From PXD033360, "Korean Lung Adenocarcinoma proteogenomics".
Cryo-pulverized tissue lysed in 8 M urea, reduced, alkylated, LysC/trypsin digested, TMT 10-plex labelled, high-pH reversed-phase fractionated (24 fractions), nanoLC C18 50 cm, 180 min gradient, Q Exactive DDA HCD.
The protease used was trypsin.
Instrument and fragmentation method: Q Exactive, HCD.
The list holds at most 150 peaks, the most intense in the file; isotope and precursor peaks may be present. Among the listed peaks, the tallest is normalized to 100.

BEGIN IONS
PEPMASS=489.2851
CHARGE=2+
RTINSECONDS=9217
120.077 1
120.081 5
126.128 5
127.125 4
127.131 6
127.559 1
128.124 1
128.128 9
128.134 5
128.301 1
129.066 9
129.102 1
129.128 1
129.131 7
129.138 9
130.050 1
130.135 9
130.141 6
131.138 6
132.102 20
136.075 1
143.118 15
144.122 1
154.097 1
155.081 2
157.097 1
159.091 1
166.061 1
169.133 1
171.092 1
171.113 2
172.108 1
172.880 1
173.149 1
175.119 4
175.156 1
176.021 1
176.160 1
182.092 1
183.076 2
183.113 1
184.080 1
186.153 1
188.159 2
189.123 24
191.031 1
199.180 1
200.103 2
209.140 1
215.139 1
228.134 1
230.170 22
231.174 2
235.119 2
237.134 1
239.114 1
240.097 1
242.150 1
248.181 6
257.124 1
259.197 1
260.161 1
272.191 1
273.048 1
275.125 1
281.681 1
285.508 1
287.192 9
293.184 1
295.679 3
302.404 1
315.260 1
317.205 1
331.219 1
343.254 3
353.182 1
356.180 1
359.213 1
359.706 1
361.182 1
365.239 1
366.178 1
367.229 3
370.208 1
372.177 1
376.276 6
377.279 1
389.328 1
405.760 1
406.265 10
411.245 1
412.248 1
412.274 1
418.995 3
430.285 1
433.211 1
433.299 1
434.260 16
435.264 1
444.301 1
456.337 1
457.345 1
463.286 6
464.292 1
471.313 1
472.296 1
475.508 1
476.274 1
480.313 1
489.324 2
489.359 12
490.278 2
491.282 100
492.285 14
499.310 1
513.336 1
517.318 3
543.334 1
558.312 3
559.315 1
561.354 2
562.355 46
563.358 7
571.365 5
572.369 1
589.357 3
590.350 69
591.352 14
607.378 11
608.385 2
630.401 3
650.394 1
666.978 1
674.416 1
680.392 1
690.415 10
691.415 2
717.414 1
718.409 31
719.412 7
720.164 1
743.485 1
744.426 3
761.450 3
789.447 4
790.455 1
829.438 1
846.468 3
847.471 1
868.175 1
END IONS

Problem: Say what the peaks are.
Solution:
120.081: imm F
126.128: reporter ion
127.125: reporter ion
127.131: reporter ion
128.124: reporter ion
128.128: reporter ion
128.134: reporter ion
129.066: int. AG
129.102: int. GV-CO
129.128: reporter ion
129.131: reporter ion
129.138: reporter ion
130.135: reporter ion
130.141: reporter ion
131.138: reporter ion
132.102: y1
157.097: int. GV
171.113: y2-H2O
172.108: int. QA-CO
189.123: y2
200.103: int. QA
228.134: int. VQ
230.170: whole tag
231.174: whole tag isotope
242.150: y3-H2O
257.124: int. QAG
259.197: a1
260.161: y3
287.192: b1
370.208: y4-H2O
406.265: a2
434.260: b2
435.264: b2 isotope
463.286: a3
464.292: a3 isotope
491.282: b3
492.285: b3 isotope
562.355: a4
563.358: a4 isotope
590.350: b4
591.352: b4 isotope
690.415: a5
691.415: a5 isotope
718.409: b5
719.412: b5 isotope
761.450: a6
789.447: b6
790.455: b6 isotope
829.438: b7-NH3
846.468: b7
847.471: b7 isotope

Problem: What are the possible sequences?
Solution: [TMT6plex]-GFGVQAGL
Confidence in the match: very high

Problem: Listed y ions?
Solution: y1, y2 and y3.